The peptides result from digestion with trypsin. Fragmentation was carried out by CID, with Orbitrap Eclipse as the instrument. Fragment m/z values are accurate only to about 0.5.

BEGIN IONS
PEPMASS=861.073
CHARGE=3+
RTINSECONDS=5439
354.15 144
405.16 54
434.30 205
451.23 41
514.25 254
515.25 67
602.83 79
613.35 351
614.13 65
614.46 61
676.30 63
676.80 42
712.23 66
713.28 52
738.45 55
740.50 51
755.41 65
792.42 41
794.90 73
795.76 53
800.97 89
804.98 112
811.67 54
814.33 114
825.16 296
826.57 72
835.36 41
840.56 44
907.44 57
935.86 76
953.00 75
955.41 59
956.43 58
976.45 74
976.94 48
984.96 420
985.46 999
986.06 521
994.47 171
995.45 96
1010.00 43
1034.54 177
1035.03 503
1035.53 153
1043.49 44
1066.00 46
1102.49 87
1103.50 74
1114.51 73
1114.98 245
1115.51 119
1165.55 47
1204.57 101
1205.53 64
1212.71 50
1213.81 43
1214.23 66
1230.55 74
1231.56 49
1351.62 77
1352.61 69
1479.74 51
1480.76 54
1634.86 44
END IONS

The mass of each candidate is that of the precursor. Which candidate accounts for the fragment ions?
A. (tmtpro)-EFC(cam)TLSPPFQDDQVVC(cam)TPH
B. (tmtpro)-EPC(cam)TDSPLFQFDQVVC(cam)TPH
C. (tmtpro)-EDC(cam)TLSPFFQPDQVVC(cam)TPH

Which one? B, (tmtpro)-EPC(cam)TDSPLFQFDQVVC(cam)TPH. Number of matched b and y ions: 8 for A, 15 for B and 8 for C.

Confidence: 0.99
Peak identities: 354.15 is y3, 514.25 is y4, 613.35 is y5, 712.23 is y6, 955.41 is y8, 1102.49 is y9, 1230.55 is y10, 434.30 is b1, 792.42 is b4, 907.44 is b5, 994.47 is b6, 1204.57 is b8, 1351.62 is b9, 676.30 is b9(2+), 1479.74 is b10, 740.50 is b10(2+), 814.33 is b11(2+), 985.46 is b14(2+), 1034.54 is b15(2+), 1114.98 is b16(2+), 804.98 is b11-H2O(2+), 515.25 is y4 M+1, 995.45 is b6 M+1, 1103.50 is y9 M+1, 1205.53 is b8 M+1, 1231.56 is y10 M+1, 1352.61 is b9 M+1, 1480.76 is b10 M+1